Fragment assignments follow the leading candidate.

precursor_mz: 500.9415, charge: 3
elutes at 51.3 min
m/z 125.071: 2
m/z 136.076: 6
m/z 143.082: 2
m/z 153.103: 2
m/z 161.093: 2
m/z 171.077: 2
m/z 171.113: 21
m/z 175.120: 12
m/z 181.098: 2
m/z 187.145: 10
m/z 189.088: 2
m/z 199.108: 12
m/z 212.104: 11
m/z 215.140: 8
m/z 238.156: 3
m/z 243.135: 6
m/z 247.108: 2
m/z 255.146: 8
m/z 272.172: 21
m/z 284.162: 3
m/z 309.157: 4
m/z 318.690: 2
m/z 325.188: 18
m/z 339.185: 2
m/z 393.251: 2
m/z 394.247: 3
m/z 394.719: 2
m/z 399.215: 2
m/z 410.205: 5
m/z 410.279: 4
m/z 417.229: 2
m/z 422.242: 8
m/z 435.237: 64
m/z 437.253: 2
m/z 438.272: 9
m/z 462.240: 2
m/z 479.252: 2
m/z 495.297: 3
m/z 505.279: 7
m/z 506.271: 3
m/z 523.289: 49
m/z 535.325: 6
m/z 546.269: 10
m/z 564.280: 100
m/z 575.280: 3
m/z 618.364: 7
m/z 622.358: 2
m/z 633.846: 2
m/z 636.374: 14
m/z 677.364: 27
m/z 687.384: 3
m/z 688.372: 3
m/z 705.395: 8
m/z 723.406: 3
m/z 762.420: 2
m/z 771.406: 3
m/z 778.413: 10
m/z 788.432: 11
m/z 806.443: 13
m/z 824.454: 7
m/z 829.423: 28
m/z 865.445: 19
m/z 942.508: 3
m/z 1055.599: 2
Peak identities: 136.076 immonium Y; 161.093 internal ST-CO; 171.077 internal ST-H2O; 171.113 a2; 175.120 y1; 181.098 b2-H2O; 187.145 internal TL-CO; 189.088 internal ST; 199.108 b2; 212.104 internal PN; 215.140 internal TL; 243.135 internal LQ(deam); 255.146 y2-NH3; 272.172 y2; 309.157 internal PPN; 325.188 internal PNL; 339.185 y5^2+; 410.205 b4; 417.229 y3-H2O; 422.242 internal PPNL; 435.237 y3; 438.272 internal PNLL; 495.297 a5; 505.279 b5-H2O; 523.289 b5; 535.325 internal PPNLL; 546.269 y4-H2O; 564.280 y4; 618.364 b6-H2O; 622.358 internal PPNLLS; 636.374 b6; 677.364 y5; 705.395 b7-H2O; 723.406 b7; 778.413 y6; 806.443 b8-H2O; 824.454 b8; 865.445 y7
Top candidate: TPPNLLSTLQ(deam)YPR
P(correct): 0.99
Modifications: deamidation on Q10
Calculated mass: 1499.7984 Da
Precursor error: +2.8 ppm
Intensity explained: 85%
Source protein: Disabled homolog 2-interacting protein (DAB2IP, Q5VWQ8)
Location: 935-947
Species: Homo sapiens
Residues whose order the peaks leave open: T1-P2, P3-N4

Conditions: Taxonomy: Homo sapiens. Protein digestion was performed with trypsin. For these spectra the fragmentation method was HCD.